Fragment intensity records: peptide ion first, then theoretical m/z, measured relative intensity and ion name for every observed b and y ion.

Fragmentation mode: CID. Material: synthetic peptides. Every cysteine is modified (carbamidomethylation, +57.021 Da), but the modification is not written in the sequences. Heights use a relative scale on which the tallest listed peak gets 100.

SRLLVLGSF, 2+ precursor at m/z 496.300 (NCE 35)
• (166.086 m/z, 44) "y_1"
• (244.140 m/z, 6) "b_2"
• (253.118 m/z, 19) "y_2"
• (285.192 m/z, 1) "b_5++"
• (310.140 m/z, 42) "y_3"
• (341.734 m/z, 1) "b_6++"
• (357.224 m/z, 7) "b_3"
• (370.245 m/z, 1) "b_7++"
• (413.761 m/z, 46) "b_8++"
• (423.224 m/z, 76) "y_4"
• (470.309 m/z, 26) "b_4"
• (522.292 m/z, 23) "y_5"
• (569.377 m/z, 100) "b_5"
• (635.376 m/z, 2) "y_6"
• (682.461 m/z, 92) "b_6"
• (739.482 m/z, 26) "b_7"
• (748.460 m/z, 9) "y_7"
• (826.515 m/z, 69) "b_8"

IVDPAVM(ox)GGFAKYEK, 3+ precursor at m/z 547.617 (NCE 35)
• (213.160 m/z, 4) "b_2"
• (220.113 m/z, 1) "y_3++"
• (276.155 m/z, 1) "y_2"
• (284.160 m/z, 1) "y_4++"
• (328.187 m/z, 3) "b_3"
• (393.213 m/z, 1) "y_6++"
• (421.724 m/z, 1) "y_7++"
• (425.239 m/z, 1) "b_4"
• (496.277 m/z, 1) "b_5"
• (523.752 m/z, 1) "y_9++"
• (567.314 m/z, 1) "y_4"
• (573.287 m/z, 1) "y_10++"
• (595.345 m/z, 1) "b_6"
• (601.816 m/z, 1) "b_12++"
• (608.805 m/z, 1) "y_11++"
• (638.351 m/z, 1) "y_5"
• (657.332 m/z, 14) "y_12++"
• (683.347 m/z, 2) "b_13++"
• (714.845 m/z, 100) "y_13++"
• (742.380 m/z, 1) "b_7"
• (747.869 m/z, 1) "b_14++"
• (764.379 m/z, 5) "y_14++"
• (785.419 m/z, 1) "y_6"
• (799.402 m/z, 1) "b_8"
• (842.441 m/z, 1) "y_7"
• (856.423 m/z, 1) "b_9"
• (899.462 m/z, 1) "y_8"
• (1003.492 m/z, 1) "b_10"
• (1046.498 m/z, 1) "y_9"
• (1074.529 m/z, 1) "b_11"
• (1145.566 m/z, 1) "y_10"

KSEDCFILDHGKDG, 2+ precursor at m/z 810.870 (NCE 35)
• (319.161 m/z, 6) "y_3"
• (345.177 m/z, 3) "b_3"
• (371.180 m/z, 1) "y_7++"
• (376.183 m/z, 16) "y_4"
• (460.204 m/z, 27) "b_4"
• (497.239 m/z, 1) "b_8++"
• (501.256 m/z, 1) "y_9++"
• (513.242 m/z, 79) "y_5"
• (581.271 m/z, 2) "y_10++"
• (620.234 m/z, 4) "b_5"
• (623.282 m/z, 4) "b_10++"
• (628.269 m/z, 21) "y_6"
• (638.785 m/z, 4) "y_11++"
• (651.793 m/z, 11) "b_11++"
• (703.306 m/z, 3) "y_12++"
• (715.840 m/z, 66) "b_12++"
• (741.353 m/z, 23) "y_7"
• (746.822 m/z, 47) "y_13++"
• (767.303 m/z, 9) "b_6"
• (773.354 m/z, 42) "b_13++"
• (854.437 m/z, 11) "y_8"
• (880.387 m/z, 26) "b_7"
• (993.471 m/z, 22) "b_8"
• (1001.505 m/z, 8) "y_9"
• (1108.498 m/z, 100) "b_9"
• (1161.536 m/z, 45) "y_10"
• (1245.557 m/z, 24) "b_10"
• (1276.563 m/z, 8) "y_11"
• (1302.578 m/z, 10) "b_11"
• (1405.605 m/z, 5) "y_12"
• (1430.673 m/z, 1) "b_12"
• (1492.637 m/z, 11) "y_13"

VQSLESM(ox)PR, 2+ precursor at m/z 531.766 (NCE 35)
• (175.119 m/z, 1) "y_1"
• (228.134 m/z, 29) "b_2"
• (272.172 m/z, 12) "y_2"
• (315.166 m/z, 6) "b_3"
• (374.687 m/z, 1) "y_6++"
• (418.203 m/z, 1) "y_7++"
• (419.207 m/z, 5) "y_3"
• (428.250 m/z, 4) "b_4"
• (482.232 m/z, 8) "y_8++"
• (506.239 m/z, 15) "y_4"
• (557.293 m/z, 5) "b_5"
• (635.282 m/z, 20) "y_5"
• (644.325 m/z, 2) "b_6"
• (748.366 m/z, 14) "y_6"
• (791.360 m/z, 7) "b_7"
• (835.398 m/z, 100) "y_7"
• (888.413 m/z, 1) "b_8"
• (963.456 m/z, 1) "y_8"

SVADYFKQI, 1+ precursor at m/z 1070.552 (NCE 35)
• (373.172 m/z, 2) "b_4"
• (388.255 m/z, 8) "y_3"
• (535.324 m/z, 9) "y_4"
• (536.235 m/z, 10) "b_5"
• (683.304 m/z, 22) "b_6"
• (698.387 m/z, 9) "y_5"
• (811.398 m/z, 13) "b_7"
• (813.414 m/z, 5) "y_6"
• (884.451 m/z, 11) "y_7"
• (939.457 m/z, 100) "b_8"

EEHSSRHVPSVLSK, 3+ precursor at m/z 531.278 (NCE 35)
• (147.113 m/z, 1) "y_1"
• (174.118 m/z, 1) "y_3++"
• (223.652 m/z, 1) "y_4++"
• (234.145 m/z, 4) "y_2"
• (242.095 m/z, 1) "b_4++"
• (259.092 m/z, 1) "b_2"
• (267.168 m/z, 1) "y_5++"
• (285.611 m/z, 1) "b_5++"
• (315.695 m/z, 16) "y_6++"
• (347.229 m/z, 2) "y_3"
• (363.662 m/z, 1) "b_6++"
• (365.229 m/z, 3) "y_7++"
• (396.151 m/z, 2) "b_3"
• (432.191 m/z, 13) "b_7++"
• (433.758 m/z, 4) "y_8++"
• (481.726 m/z, 32) "b_8++"
• (511.809 m/z, 2) "y_9++"
• (533.329 m/z, 1) "y_5"
• (555.325 m/z, 8) "y_10++"
• (570.215 m/z, 1) "b_5"
• (573.768 m/z, 1) "b_10++"
• (598.841 m/z, 29) "y_11++"
• (623.302 m/z, 4) "b_11++"
• (630.382 m/z, 100) "y_6"
• (667.370 m/z, 19) "y_12++"
• (679.844 m/z, 6) "b_12++"
• (723.360 m/z, 9) "b_13++"
• (726.317 m/z, 2) "b_6"
• (729.451 m/z, 5) "y_7"
• (731.892 m/z, 1) "y_13++"
• (863.375 m/z, 5) "b_7"
• (866.509 m/z, 2) "y_8"
• (962.444 m/z, 3) "b_8"
• (1022.611 m/z, 1) "y_9"
• (1059.497 m/z, 1) "b_9"
• (1196.675 m/z, 1) "y_11"
• (1245.597 m/z, 1) "b_11"

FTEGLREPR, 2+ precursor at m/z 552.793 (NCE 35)
• (175.119 m/z, 6) "y_1"
• (249.123 m/z, 1) "b_2"
• (272.172 m/z, 78) "y_2"
• (279.161 m/z, 1) "y_4++"
• (335.703 m/z, 1) "y_5++"
• (364.214 m/z, 11) "y_6++"
• (378.166 m/z, 1) "b_3"
• (401.214 m/z, 1) "y_3"
• (417.211 m/z, 1) "b_7++"
• (428.735 m/z, 2) "y_7++"
• (435.187 m/z, 1) "b_4"
• (465.738 m/z, 1) "b_8++"
• (479.259 m/z, 2) "y_8++"
• (557.315 m/z, 1) "y_4"
• (670.399 m/z, 1) "y_5"
• (704.373 m/z, 4) "b_6"
• (727.421 m/z, 1) "y_6"
• (833.415 m/z, 100) "b_7"
• (856.464 m/z, 1) "y_7"
• (930.468 m/z, 2) "b_8"
• (957.511 m/z, 1) "y_8"

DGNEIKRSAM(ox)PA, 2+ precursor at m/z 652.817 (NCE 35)
• (187.108 m/z, 4) "y_2"
• (287.099 m/z, 3) "b_3"
• (329.164 m/z, 1) "b_6++"
• (334.143 m/z, 2) "y_3"
• (405.180 m/z, 1) "y_4"
• (407.214 m/z, 1) "b_7++"
• (416.141 m/z, 9) "b_4"
• (445.250 m/z, 2) "y_8++"
• (450.730 m/z, 1) "b_8++"
• (486.249 m/z, 1) "b_9++"
• (492.212 m/z, 1) "y_5"
• (509.771 m/z, 2) "y_9++"
• (529.225 m/z, 5) "b_5"
• (559.767 m/z, 21) "b_10++"
• (566.793 m/z, 5) "y_10++"
• (595.303 m/z, 100) "y_11++"
• (608.293 m/z, 5) "b_11++"
• (648.313 m/z, 1) "y_6"
• (657.320 m/z, 1) "b_6"
• (776.408 m/z, 16) "y_7"
• (813.421 m/z, 4) "b_7"
• (889.492 m/z, 10) "y_8"
• (900.453 m/z, 2) "b_8"
• (971.490 m/z, 10) "b_9"
• (1018.535 m/z, 1) "y_9"
• (1118.526 m/z, 26) "b_10"
• (1132.578 m/z, 1) "y_10"
• (1189.599 m/z, 1) "y_11"